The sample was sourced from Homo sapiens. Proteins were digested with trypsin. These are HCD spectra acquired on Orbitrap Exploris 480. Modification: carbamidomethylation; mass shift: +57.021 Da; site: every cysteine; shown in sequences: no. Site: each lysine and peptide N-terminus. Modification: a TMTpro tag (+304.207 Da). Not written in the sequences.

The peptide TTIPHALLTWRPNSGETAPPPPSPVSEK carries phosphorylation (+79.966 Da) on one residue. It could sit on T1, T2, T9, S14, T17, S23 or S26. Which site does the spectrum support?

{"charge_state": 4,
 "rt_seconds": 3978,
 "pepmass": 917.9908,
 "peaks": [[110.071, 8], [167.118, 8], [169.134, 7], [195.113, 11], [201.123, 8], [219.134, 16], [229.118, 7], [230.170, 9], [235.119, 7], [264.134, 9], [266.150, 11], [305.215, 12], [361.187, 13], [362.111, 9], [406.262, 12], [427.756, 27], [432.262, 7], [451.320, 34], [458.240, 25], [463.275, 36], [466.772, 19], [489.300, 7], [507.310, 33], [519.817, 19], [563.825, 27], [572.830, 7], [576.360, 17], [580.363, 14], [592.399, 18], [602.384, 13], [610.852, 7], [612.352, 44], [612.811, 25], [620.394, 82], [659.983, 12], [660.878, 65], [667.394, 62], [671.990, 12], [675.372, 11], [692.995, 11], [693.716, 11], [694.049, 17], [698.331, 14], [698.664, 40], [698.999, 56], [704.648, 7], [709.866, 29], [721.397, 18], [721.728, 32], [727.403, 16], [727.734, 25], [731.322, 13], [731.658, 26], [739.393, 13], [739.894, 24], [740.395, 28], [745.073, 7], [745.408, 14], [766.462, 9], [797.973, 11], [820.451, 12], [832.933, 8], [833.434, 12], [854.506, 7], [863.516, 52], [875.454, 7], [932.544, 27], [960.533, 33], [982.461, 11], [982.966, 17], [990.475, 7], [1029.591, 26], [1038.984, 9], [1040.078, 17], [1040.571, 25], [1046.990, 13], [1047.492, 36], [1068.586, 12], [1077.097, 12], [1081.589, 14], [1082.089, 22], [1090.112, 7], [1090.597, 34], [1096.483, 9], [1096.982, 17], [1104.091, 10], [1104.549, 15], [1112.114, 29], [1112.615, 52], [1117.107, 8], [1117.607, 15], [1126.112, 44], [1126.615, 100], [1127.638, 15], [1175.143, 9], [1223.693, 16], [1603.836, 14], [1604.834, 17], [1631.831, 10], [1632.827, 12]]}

Evidence: y3 at 667.394, y4 at 766.462 and y5 at 863.516. Fits S23. Does not fit S26. y10^2 at 709.866, b17^2 at 1090.597 and b18^2 at 1126.112: consistent with S23, not with T17. Supporting ion data: y10^2 at 709.866, b17^2 at 1090.597 and b18^2 at 1126.112. Fit: S23, not S14. The position is S23, as in TTIPHALLTWRPNSGETAPPPPS[Phospho]PVSEK.

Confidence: very strong, 99%
Fragment matches:
- 110.071: immonium H
- 167.118: PP-CO internal
- 195.113: PP internal
- 235.119: PH internal
- 266.150: APP internal
- 305.215: tag ion
- 362.111: PPS[Phospho] internal
- 406.262: b1
- 427.756: b5^2
- 432.262: y5^2
- 451.320: y1
- 463.275: b6^2
- 466.772: y6-H3PO4^2
- 489.300: b2-H2O
- 507.310: b2
- 519.817: b7^2
- 563.825: y8-H3PO4^2
- 576.360: b8^2
- 580.363: y2
- 592.399: a3
- 602.384: b3-H2O
- 612.352: y9-H3PO4^2
- 612.811: y8^2
- 620.394: b3
- 660.878: y10-H3PO4^2
- 667.394: y3
- 693.716: b16^3
- 694.049: b16^3 13C
- 709.866: y10^2
- 727.403: b17^3
- 727.734: b17^3 13C
- 766.462: y4
- 797.973: b11^2
- 854.506: b5
- 863.516: y5
- 932.544: y6-H3PO4
- 1029.591: y7-H3PO4
- 1040.078: b16^2
- 1040.571: b16^2 13C
- 1081.589: b17-H2O^2
- 1082.089: b17-NH3^2
- 1090.597: b17^2
- 1117.107: b18-H2O^2
- 1117.607: b18-NH3^2
- 1126.112: b18^2
- 1126.615: b18^2 13C
- 1223.693: y9-H3PO4